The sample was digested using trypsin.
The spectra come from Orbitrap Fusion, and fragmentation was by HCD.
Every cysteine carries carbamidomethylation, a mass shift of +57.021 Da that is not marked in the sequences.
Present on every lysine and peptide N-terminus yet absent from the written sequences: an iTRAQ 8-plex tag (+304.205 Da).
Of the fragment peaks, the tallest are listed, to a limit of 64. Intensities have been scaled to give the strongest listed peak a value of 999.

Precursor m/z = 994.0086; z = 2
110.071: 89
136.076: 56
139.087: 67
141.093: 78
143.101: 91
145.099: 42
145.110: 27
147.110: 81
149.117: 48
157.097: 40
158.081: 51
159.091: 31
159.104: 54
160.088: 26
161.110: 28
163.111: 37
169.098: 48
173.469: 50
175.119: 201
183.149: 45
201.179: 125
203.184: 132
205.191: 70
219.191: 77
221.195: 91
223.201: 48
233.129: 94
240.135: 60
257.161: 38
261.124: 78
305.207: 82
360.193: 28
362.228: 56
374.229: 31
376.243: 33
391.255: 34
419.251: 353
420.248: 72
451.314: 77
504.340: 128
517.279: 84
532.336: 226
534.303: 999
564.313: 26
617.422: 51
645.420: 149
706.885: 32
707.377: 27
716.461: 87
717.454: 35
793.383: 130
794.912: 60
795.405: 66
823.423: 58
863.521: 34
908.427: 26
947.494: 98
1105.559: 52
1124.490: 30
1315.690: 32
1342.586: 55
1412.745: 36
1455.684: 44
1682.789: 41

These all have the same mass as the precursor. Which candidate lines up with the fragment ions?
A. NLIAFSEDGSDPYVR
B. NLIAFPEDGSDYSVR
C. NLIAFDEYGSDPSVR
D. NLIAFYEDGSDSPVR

Choice A, NLIAFSEDGSDPYVR. Matched b and y ions per candidate: 12 for A, 9 for B, 9 for C and 9 for D.

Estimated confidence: 99%
Labelled peaks: 175.119 (y1), 534.303 (y4), 793.383 (y7), 908.427 (y8), 1124.490 (y10), 1342.586 (y12), 1455.684 (y13), 419.251 (b1), 532.336 (b2), 645.420 (b3), 716.461 (b4), 863.521 (b5), 257.161 (y2-NH3), 517.279 (y4-NH3), 391.255 (a1), 504.340 (a2), 617.422 (a3), 233.129 (int(PY-CO)), 261.124 (int(PY)), 360.193 (int(PYV)), 136.076 (imm. Y)